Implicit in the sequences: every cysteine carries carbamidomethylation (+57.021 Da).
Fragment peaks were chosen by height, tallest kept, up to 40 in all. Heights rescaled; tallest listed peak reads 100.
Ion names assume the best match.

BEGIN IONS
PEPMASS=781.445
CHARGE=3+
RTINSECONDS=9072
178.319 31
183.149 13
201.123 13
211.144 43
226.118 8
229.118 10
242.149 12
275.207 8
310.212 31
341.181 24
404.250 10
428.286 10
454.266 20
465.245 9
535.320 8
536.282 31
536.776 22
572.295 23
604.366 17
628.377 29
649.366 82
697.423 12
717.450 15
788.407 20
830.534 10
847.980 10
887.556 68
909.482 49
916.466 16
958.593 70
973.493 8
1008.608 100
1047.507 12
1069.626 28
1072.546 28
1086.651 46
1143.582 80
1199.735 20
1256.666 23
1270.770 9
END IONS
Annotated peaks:
m/z 275.207: y2 +KK
m/z 404.250: y3 +E
m/z 604.366: y5 +TV
m/z 717.450: y6 +L
m/z 830.534: y7 +L
m/z 887.556: y8 +G
m/z 958.593: y9 +A
m/z 1086.651: y10 +Q
m/z 1199.735: y11 +I
m/z 1270.770: y12 +A
m/z 229.118: b2 +DL
m/z 465.245: b4 +VH
m/z 536.282: b5 +A
m/z 649.366: b6 +I
m/z 909.482: b8 +PY
m/z 1072.546: b9 +Y
m/z 536.776: b9(2+)
m/z 1143.582: b10 +A
m/z 572.295: b10(2+)
m/z 1256.666: b11 +I
m/z 1069.626: y10-17
m/z 535.320: y10-17(2+)
m/z 201.123: a2
m/z 183.149: int IP-28
m/z 211.144: int IP
m/z 242.149: int IQ
Candidates:
- DLVHAIPYYAIQAGLLTVEKK (confidence 99%)
Chemical formula: C110H176N26O30 | Calculated monoisotopic mass: 2341.3046 Da | Matched intensity: 69% | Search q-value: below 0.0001 | Precursor neutral mass: 2341.313 Da | Residues the ladder does not order: D1-L2, V3-H4, P7-Y8, T17-V18

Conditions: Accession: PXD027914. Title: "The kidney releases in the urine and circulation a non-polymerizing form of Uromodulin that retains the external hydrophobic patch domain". Recorded for this sample: organism: Homo sapiens; method: Orbitrap Fusion Lumos, trypsin digest, EThcD. Proteolysis: trypsin. Fragmentation was done with HCD.